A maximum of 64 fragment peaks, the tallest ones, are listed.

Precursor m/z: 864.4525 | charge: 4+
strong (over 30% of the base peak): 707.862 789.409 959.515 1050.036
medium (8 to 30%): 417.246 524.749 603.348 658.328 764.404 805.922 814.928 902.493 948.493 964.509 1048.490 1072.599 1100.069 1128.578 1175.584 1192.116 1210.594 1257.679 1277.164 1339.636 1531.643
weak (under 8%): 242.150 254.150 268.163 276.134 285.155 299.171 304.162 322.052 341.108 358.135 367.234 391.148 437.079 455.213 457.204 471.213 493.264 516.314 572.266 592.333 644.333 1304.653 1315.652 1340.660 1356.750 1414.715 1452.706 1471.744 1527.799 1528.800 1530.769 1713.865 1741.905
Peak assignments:
  304.162 y2+
  417.246 y3+
  516.314 y4+
  603.348 y5+
  789.409 y7+
  902.493 y8+
  959.515 y9+
  1072.599 y10+
  1257.679 y12+
  1356.750 y13+
  1528.800 y15+
  1713.865 y17+
  964.509 y19++
  1048.490 b9+
  524.749 b9++
  1315.652 b12+
  658.328 b12++
  1414.715 b13+
  707.862 b13++
  1527.799 b14+
  764.404 b14++
  814.928 b15++
  1050.036 b20++
  1192.116 b23++
  1277.164 b25++
  805.922 b15-H2O++
  242.150 int QL
  268.163 int PGL
  285.155 int VGQ
  299.171 int LGQ
  358.135 int GQGD
  367.234 int PGLV
Peptide: VSHRSHNTEPGLVLTLGQGDVGQLGLGESVLER
Confidence: firm, 99%
Modified residues: none; Chemical formula: C147H244N46O50; Mass error: -4.5 ppm; Source protein: Regulator of chromosome condensation (Rcc1, Q8VE37); Location: 25-57; Order not shown by the fragments: V1-E9, P10-L12, G17-Q18, G19-D20, G22-Q23, G27-E28, E32-R33

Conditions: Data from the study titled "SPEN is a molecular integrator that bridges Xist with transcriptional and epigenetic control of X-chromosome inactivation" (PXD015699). The biological source of the sample is Mus musculus. Digest: trypsin. Measured on Q Exactive HF-X (HCD).